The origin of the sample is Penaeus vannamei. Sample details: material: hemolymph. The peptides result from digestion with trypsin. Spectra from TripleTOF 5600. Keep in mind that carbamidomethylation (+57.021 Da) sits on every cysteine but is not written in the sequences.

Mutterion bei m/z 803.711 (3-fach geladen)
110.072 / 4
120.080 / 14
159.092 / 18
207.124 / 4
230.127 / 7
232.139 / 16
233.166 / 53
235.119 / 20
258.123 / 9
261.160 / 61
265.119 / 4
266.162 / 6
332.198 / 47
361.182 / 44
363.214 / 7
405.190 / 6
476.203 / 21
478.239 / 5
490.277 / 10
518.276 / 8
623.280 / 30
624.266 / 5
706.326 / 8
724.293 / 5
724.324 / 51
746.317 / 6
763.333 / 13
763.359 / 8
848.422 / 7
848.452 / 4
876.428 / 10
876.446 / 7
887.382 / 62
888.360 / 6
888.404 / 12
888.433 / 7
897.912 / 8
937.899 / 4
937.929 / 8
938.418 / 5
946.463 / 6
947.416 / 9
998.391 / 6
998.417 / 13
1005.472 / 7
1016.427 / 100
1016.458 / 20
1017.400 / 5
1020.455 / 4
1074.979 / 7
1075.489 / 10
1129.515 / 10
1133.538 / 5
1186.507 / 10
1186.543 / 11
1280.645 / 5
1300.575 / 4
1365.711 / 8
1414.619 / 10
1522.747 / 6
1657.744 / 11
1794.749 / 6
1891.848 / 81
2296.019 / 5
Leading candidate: IFAWPHKDNNGIEYTFDEGR (0.99)
Elemental formula: C110H153N29O33
Theoretical neutral mass: 2408.1186 Da
Intensity explained: 83%
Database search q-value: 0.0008
Order not shown by the fragments: K7-D8, G19-R20
Ions assigned: y2+ +GR (232.139), y3+ +E (361.182), y4+ +D (476.203), y5+ +F (623.280), y6+ +T (724.324), y7+ +Y (887.382), y8+ +E (1016.427), y9+ +I (1129.515), y10+ +G (1186.543), y11+ +N (1300.575), y12+ +N (1414.619), y14+ +KD (1657.744), y15++ +H (897.912), y16+ +P (1891.848), y18++ +AW (1074.979), y19+ +F (2296.019), b2+ +IF (261.160), b3+ +A (332.198), b4+ +W (518.276), b13+ (1522.747), y8-H2O+ (998.417), y16-NH3++ (937.929), b17-NH3++ (1016.458), a2+ (233.166), a4+ (490.277), int. PH-CO (207.124), int. AW-CO (230.127), int. PH (235.119), int. AW (258.123), int. YT (265.119), int. HK (266.162), int. PHK (363.214), int. FAW (405.190), int. PHKD (478.239), int. PHKDNN (706.326), imm(H) (110.072), imm(F) (120.080), imm(W) (159.092), y18++ isotope (1075.489)